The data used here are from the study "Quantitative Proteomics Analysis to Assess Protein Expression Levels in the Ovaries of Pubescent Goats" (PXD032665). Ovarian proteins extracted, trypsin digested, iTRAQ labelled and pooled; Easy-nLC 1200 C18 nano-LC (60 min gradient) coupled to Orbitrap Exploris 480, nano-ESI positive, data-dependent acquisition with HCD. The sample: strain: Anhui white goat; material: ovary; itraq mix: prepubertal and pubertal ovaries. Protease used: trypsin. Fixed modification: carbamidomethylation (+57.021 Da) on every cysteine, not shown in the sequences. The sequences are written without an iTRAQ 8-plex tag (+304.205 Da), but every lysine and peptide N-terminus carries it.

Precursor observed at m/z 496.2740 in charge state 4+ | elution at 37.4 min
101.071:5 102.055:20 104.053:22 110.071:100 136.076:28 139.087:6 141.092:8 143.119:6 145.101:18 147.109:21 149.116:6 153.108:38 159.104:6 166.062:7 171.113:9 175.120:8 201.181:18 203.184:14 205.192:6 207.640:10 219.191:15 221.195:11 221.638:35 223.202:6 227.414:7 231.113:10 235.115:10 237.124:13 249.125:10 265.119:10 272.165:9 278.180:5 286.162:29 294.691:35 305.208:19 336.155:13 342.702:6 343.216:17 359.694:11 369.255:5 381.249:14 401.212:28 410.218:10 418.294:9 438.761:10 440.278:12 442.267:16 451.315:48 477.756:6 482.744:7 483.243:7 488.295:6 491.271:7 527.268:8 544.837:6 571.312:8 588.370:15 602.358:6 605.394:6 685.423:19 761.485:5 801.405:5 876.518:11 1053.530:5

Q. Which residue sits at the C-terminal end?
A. Lysine (K).

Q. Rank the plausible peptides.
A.
1. HEFTYALMPHK (99%)

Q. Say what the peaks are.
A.
mz,ion
110.07,imm. H
451.32,y1
221.64,b1²⁺
294.69,y2²⁺
286.16,b2²⁺
401.21,b4-H2O²⁺
136.08,imm. Y
104.05,imm. M
102.06,imm. E
685.42,y3
343.22,y3²⁺
442.27,b1
588.37,y2
237.12,TY-CO internal
336.16,TYA internal
359.69,b3²⁺
410.22,b4²⁺
265.12,TY internal
527.27,b6²⁺
571.31,b2
483.24,b5-H2O²⁺ M+1
482.74,b5-H2O²⁺
801.41,b4-H2O
1053.53,b6